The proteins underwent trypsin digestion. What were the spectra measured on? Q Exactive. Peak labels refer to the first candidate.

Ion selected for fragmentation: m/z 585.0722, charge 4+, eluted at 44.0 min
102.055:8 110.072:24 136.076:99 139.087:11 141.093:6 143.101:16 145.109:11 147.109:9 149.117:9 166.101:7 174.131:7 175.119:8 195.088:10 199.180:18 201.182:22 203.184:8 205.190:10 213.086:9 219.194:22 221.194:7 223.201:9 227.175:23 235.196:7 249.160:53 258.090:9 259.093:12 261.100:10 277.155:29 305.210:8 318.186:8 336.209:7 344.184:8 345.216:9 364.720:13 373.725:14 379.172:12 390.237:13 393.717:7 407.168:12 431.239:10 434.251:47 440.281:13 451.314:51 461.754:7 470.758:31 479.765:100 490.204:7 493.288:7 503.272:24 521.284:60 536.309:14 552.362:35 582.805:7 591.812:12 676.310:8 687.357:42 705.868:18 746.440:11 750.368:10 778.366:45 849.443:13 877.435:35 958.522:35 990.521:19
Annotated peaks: no assignments
Peptide: unassigned
Observed mass: 2336.260 Da